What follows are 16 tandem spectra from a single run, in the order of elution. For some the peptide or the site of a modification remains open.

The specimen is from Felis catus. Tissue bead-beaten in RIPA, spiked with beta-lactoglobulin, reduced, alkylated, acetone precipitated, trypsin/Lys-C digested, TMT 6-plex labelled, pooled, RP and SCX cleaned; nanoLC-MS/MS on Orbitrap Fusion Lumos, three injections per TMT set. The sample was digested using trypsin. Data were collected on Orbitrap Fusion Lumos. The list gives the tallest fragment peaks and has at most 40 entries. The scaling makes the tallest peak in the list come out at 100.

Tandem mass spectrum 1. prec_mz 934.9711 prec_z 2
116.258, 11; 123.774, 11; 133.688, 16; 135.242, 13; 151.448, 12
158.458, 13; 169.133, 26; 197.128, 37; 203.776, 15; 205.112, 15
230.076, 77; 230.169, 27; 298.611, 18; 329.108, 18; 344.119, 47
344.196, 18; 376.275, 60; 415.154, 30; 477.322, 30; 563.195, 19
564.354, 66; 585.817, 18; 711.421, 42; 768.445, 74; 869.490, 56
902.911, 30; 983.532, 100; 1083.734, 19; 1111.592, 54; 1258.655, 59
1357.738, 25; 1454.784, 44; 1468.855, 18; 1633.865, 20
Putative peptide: NDNAPVFQNTGFSTK[TMT6plex]
Confidence: confident
Peak annotations: 169.133 -> int PV-CO; 197.128 -> int PV; 230.076 -> b2; 230.169 -> whole tag; 344.119 -> b3; 344.196 -> int PVF; 376.275 -> y1; 415.154 -> b4; 477.322 -> y2; 564.354 -> y3; 711.421 -> y4; 768.445 -> y5; 869.490 -> y6; 983.532 -> y7; 1111.592 -> y8; 1258.655 -> y9; 1357.738 -> y10; 1454.784 -> y11

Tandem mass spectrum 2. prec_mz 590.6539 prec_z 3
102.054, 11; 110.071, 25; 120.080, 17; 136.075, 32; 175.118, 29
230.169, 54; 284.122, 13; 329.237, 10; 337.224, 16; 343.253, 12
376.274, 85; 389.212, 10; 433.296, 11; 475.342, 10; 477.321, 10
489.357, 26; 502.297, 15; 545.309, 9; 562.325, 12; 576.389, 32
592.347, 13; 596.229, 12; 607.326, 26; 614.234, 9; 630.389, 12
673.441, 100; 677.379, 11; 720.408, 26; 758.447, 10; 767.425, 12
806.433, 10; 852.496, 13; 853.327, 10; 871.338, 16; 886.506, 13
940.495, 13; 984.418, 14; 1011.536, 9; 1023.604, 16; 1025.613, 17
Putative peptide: QEPGENSEILPSLK[TMT6plex]
Confidence: fairly confident
Peak annotations: 102.054 -> E immonium; 230.169 -> whole tag; 284.122 -> int EPG; 337.224 -> y4++; 376.274 -> y1; 489.357 -> y2; 576.389 -> y3; 614.234 -> int PGENSE; 673.441 -> y4; 853.327 -> b8-H2O; 871.338 -> b8; 984.418 -> b9

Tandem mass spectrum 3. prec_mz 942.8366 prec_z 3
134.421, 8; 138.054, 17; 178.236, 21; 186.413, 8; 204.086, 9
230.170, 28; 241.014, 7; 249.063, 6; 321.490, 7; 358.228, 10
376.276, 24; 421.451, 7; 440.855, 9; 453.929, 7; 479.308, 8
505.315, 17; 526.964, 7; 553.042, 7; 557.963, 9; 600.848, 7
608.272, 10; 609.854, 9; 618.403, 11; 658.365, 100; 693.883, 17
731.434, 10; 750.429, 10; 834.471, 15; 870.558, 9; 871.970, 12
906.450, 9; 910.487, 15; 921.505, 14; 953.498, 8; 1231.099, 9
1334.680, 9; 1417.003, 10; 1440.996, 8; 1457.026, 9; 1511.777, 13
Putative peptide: [TMT6plex]-QIK[TMT6plex]ENEN[Deamidated]AINEYSSELEK[TMT6plex]
Confidence: fairly confident
Peak annotations: 230.170 -> whole tag; 358.228 -> b1; 376.276 -> y1; 479.308 -> b4++; 505.315 -> y2; 600.848 -> b6++; 618.403 -> y3; 658.365 -> b7++; 693.883 -> b8++; 750.429 -> b9++; 834.471 -> y5; 871.970 -> b11++; 921.505 -> y6; 953.498 -> b12++; 1511.777 -> y11

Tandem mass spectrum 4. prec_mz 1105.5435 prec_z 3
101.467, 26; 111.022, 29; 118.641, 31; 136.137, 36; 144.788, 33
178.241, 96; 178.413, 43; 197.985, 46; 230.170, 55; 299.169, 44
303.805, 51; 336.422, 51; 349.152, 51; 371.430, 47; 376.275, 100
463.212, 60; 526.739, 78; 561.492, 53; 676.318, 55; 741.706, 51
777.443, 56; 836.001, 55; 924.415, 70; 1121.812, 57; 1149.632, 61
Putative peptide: [TMT6plex]-HQGPC[Carbamidomethyl]DQPLSPC[Carbamidomethyl]LGVQC[Carbamidomethyl]PFGAAC[Carbamidomethyl]AVK[TMT6plex] at M+2
Confidence: tentative
Peak annotations: 230.170 -> whole tag; 376.275 -> y1; 526.739 -> b7++; 777.443 -> y5; 924.415 -> b6; 1149.632 -> y9

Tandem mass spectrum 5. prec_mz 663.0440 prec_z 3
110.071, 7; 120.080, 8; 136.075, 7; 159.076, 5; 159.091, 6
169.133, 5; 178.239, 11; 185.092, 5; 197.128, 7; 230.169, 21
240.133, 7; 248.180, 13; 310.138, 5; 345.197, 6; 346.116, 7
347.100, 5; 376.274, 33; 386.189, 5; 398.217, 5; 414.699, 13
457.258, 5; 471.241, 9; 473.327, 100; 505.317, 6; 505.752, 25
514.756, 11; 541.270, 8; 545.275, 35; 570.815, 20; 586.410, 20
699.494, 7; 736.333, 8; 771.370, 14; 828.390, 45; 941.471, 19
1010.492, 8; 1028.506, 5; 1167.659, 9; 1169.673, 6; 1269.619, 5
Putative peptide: [TMT6plex]-DAEPEGLSASTLLPK[TMT6plex] at M+1
Confidence: confident
Peak annotations: 159.076 -> int SA; 230.169 -> whole tag; 345.197 -> b1; 376.274 -> y1; 473.327 -> y2; 545.275 -> b3; 586.410 -> y3; 699.494 -> y4; 771.370 -> b5; 828.390 -> b6; 941.471 -> b7; 1010.492 -> b8-H2O; 1028.506 -> b8; 1269.619 -> b11-H2O

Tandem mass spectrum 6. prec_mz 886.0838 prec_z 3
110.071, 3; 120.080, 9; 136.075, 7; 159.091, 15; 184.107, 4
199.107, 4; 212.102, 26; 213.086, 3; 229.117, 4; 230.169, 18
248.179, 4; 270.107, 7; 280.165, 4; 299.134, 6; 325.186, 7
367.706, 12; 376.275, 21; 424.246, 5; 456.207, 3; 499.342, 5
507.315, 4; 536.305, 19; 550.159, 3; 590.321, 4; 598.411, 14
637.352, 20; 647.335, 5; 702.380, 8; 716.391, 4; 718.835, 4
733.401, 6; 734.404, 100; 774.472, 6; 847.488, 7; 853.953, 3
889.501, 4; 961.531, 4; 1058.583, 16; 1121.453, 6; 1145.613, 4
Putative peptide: VGPDSVQC[Carbamidomethyl]YDFGWSPNLPTC[Carbamidomethyl]K[TMT6plex]
Confidence: confident
Peak annotations: 120.080 -> F immonium; 136.075 -> Y immonium; 159.091 -> W immonium; 184.107 -> int PN-CO; 199.107 -> int PT; 212.102 -> int PN; 213.086 -> int PD; 230.169 -> whole tag; 270.107 -> int GPD; 299.134 -> int SPN; 325.186 -> int PNL; 367.706 -> y4++; 376.275 -> y1; 424.246 -> y5++; 456.207 -> b5; 536.305 -> y2; 637.352 -> y3; 716.391 -> y4-H2O; 734.404 -> y4; 847.488 -> y5; 961.531 -> y6; 1058.583 -> y7; 1121.453 -> b10; 1145.613 -> y8

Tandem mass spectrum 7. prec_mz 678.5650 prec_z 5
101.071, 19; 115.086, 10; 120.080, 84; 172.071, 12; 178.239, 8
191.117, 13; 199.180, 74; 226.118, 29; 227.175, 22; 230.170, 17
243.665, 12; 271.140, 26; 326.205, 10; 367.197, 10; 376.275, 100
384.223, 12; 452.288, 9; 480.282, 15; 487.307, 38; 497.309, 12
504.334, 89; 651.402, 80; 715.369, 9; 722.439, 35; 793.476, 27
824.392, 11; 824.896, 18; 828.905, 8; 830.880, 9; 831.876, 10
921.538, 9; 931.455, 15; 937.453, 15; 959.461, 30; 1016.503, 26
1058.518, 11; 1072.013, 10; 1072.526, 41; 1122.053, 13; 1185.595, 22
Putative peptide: LLGNVLVC[Carbamidomethyl]VLAHHFGHDFNPQVQAAFQK[TMT6plex]
Confidence: fairly confident
Peak annotations: 101.071 -> Q immonium; 120.080 -> F immonium; 172.071 -> int GN; 199.180 -> a2; 226.118 -> int PQ; 227.175 -> b2; 230.170 -> whole tag; 271.140 -> int GNV; 326.205 -> y3++; 376.275 -> y1; 384.223 -> int LGNV; 480.282 -> b5-NH3; 487.307 -> y2-NH3; 497.309 -> b5; 504.334 -> y2; 651.402 -> y3; 715.369 -> b19+++; 722.439 -> y4; 793.476 -> y5; 921.538 -> y6

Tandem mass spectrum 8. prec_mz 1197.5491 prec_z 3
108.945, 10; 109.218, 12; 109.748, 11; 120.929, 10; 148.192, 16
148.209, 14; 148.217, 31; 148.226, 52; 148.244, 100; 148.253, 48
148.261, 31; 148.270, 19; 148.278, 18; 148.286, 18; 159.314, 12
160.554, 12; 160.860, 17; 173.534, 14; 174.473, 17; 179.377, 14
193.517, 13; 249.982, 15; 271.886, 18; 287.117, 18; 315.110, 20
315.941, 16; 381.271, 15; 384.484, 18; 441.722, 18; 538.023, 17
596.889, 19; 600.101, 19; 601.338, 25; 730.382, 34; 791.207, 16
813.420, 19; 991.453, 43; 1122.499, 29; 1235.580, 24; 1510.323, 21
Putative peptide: [TMT6plex]-EELETC[Carbamidomethyl]MINQAPGC[Carbamidomethyl]PEYSILSFM[Oxidation]GAFHGR at M+1
Confidence: doubtful
Other contenders: [TMT6plex]-EELETC[Carbamidomethyl]MIN[Deamidated]QAPGC[Carbamidomethyl]PEYSILSFM[Oxidation]GAFHGR - doubtful; [TMT6plex]-EELETC[Carbamidomethyl]MINQ[Deamidated]APGC[Carbamidomethyl]PEYSILSFM[Oxidation]GAFHGR - doubtful; [TMT6plex]-EELETC[Carbamidomethyl]MINQAP[Oxidation]GC[Carbamidomethyl]PEYSILSFMGAFHGR at M+1 - doubtful
Peak annotations (first sequence): 601.338 -> b3; 730.382 -> b4; 813.420 -> b5-H2O; 991.453 -> b6; 1122.499 -> b7; 1235.580 -> b8

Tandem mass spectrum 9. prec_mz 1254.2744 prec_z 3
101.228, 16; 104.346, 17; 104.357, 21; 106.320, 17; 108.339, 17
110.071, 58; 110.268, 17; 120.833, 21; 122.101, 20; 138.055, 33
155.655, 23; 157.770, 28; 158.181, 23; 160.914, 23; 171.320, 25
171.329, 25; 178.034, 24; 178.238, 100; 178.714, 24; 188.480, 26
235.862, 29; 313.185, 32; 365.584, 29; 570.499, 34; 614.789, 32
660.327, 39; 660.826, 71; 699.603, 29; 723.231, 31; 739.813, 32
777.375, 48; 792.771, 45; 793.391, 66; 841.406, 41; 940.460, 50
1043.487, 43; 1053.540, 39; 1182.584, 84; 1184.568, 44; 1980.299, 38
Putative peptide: [TMT6plex]-DYLGDFIEHYAQLGPSSPEQVAAAAAGAEEGGGPR at M+1
Confidence: tentative
Peak annotations: 110.071 -> H immonium; 313.185 -> int AQL; 660.327 -> b9++; 660.826 -> b9++ isotope; 777.375 -> b11++; 793.391 -> b5; 841.406 -> b12++; 940.460 -> b6; 1053.540 -> b7; 1182.584 -> b8; 1184.568 -> y14

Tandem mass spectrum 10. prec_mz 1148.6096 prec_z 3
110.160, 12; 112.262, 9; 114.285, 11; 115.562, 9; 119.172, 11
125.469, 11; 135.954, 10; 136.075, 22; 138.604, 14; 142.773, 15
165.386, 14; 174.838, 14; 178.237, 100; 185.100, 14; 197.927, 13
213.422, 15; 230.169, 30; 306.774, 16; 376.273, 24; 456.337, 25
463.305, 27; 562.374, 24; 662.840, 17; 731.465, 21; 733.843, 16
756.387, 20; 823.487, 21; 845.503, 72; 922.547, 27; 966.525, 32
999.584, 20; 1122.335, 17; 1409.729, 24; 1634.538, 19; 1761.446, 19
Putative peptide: [TMT6plex]-IIQFNPGPDQYFTLGLPTGSTPIGC[Carbamidomethyl]YK[TMT6plex] at M+1
Confidence: fairly confident
Peak annotations: 136.075 -> Y immonium; 230.169 -> whole tag; 376.273 -> y1; 456.337 -> b2; 731.465 -> b4; 756.387 -> y4; 845.503 -> b5; 966.525 -> y6; 999.584 -> b7; 1409.729 -> y11

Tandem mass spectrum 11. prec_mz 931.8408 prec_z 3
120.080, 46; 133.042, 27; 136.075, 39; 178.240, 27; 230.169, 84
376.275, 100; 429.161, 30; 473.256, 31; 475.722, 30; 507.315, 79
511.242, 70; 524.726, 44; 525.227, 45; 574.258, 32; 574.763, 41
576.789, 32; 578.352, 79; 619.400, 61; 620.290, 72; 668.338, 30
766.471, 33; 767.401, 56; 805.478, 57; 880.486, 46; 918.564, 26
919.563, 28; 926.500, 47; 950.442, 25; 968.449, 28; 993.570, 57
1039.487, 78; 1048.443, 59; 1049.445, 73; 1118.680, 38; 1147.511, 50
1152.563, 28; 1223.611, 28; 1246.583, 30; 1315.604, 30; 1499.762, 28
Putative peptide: [TMT6plex]-QDM[Oxidation]PSEDVVSLQVSLINLAMK[TMT6plex] at M+2
Confidence: confident
Peak annotations: 230.169 -> whole tag; 376.275 -> y1; 429.161 -> int PSED; 473.256 -> b2; 507.315 -> y2; 578.352 -> y3; 620.290 -> b3; 805.478 -> y5; 918.564 -> y6; 919.563 -> y6 isotope; 1048.443 -> b7; 1049.445 -> b7 isotope; 1118.680 -> y8; 1147.511 -> b8; 1246.583 -> b9; 1315.604 -> b10-H2O

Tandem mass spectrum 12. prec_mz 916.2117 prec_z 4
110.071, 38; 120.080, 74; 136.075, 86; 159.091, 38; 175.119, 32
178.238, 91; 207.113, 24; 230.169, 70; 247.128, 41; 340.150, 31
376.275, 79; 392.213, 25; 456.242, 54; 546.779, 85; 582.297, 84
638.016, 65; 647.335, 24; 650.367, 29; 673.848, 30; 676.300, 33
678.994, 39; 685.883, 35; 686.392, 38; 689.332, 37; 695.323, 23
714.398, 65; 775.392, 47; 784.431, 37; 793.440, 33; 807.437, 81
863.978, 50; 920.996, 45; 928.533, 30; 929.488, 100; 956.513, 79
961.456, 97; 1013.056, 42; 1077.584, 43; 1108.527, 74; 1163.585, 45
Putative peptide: [TMT6plex]-GLNEGTQYALSVTALYASGAGDALFGEGATLEER at M+1
Confidence: tentative
Peak annotations: 120.080 -> F immonium; 136.075 -> Y immonium; 175.119 -> y1; 230.169 -> whole tag; 647.335 -> y5; 775.392 -> y7; 929.488 -> b7; 961.456 -> y9; 1108.527 -> y10; 1163.585 -> b9

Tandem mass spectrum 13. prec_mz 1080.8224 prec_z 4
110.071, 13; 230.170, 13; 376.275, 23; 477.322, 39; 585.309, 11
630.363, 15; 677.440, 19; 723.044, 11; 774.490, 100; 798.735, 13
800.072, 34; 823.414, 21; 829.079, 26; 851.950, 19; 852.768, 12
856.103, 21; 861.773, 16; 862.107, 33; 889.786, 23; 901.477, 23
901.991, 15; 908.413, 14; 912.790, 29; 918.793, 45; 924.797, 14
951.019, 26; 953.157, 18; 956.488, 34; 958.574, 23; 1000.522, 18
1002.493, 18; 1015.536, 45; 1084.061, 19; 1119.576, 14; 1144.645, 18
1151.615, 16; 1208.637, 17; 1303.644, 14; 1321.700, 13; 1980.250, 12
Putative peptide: [TMT6plex]-TLADAEGDVFRGLQVVEHAC[Carbamidomethyl]SVTSLLLGETM[Oxidation]PSITK[TMT6plex] at M+1
Confidence: confident
Peak annotations: 110.071 -> H immonium; 230.170 -> whole tag; 376.275 -> y1; 477.322 -> y2; 630.363 -> b4; 677.440 -> y4; 723.044 -> b18+++; 774.490 -> y5; 800.072 -> b20+++; 829.079 -> b21+++; 851.950 -> b14++; 862.107 -> b22+++; 901.477 -> b15++; 924.797 -> b24+++; 951.019 -> b16++; 958.574 -> y7-CH4SO; 1002.493 -> b8; 1015.536 -> b17++; 1084.061 -> b18++; 1119.576 -> b19++; 1144.645 -> y9-CH4SO; 1151.615 -> y8; 1208.637 -> y9

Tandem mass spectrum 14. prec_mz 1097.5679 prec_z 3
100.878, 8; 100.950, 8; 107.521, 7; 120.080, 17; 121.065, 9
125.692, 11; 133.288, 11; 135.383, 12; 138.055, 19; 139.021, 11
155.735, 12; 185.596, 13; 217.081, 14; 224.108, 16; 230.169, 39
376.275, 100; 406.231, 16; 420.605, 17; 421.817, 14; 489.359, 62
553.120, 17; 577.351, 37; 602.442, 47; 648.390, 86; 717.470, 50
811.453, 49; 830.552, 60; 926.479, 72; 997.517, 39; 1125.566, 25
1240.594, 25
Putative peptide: [TMT6plex]-ALYAYDAQDTDELSFNANDIIDIIK[TMT6plex] at M+1
Confidence: confident
Peak annotations: 120.080 -> F immonium; 217.081 -> int DT; 230.169 -> whole tag; 376.275 -> y1; 489.359 -> y2; 577.351 -> b3; 602.442 -> y3; 648.390 -> b4; 717.470 -> y4; 811.453 -> b5; 830.552 -> y5; 926.479 -> b6; 997.517 -> b7; 1125.566 -> b8; 1240.594 -> b9

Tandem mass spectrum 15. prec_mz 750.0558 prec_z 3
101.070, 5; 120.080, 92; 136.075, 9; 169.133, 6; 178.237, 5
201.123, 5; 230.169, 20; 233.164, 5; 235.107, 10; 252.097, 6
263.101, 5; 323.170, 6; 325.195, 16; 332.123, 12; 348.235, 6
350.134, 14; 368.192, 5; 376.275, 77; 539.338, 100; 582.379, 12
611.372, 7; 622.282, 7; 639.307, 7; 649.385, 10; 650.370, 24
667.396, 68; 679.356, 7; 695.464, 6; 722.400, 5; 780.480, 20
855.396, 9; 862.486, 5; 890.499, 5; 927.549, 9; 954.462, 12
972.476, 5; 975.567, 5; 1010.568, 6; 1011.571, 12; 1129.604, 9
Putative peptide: NGPVEAAFSVFSDFLQYK[TMT6plex]
Confidence: confident
Peak annotations: 101.070 -> Q immonium; 120.080 -> F immonium; 136.075 -> Y immonium; 230.169 -> whole tag; 235.107 -> int FS; 252.097 -> b3-NH3; 263.101 -> int DF; 332.123 -> int FSD-H2O; 350.134 -> int FSD; 368.192 -> b4; 376.275 -> y1; 539.338 -> y2; 622.282 -> b7-NH3; 639.307 -> b7; 649.385 -> y3-H2O; 650.370 -> y3-NH3; 667.396 -> y3; 780.480 -> y4; 855.396 -> b9-H2O; 927.549 -> y5; 954.462 -> b10-H2O; 972.476 -> b10; 1129.604 -> y7

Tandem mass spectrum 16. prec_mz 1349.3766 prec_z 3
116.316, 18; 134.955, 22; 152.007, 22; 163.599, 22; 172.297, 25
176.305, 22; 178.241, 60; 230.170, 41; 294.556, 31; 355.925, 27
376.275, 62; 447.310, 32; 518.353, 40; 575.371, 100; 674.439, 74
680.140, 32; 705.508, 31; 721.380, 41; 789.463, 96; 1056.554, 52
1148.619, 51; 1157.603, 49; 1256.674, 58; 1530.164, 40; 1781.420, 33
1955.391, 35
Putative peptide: [TMT6plex]-YFVSSGSVTVNADSSVQLLAEEAVTLDMLDVGAAK[TMT6plex] at M+1
Confidence: fairly confident
Peak annotations: 230.170 -> whole tag; 376.275 -> y1; 447.310 -> y2; 518.353 -> y3; 575.371 -> y4; 674.439 -> y5; 789.463 -> y6; 1056.554 -> b8; 1148.619 -> y9; 1157.603 -> b9; 1256.674 -> b10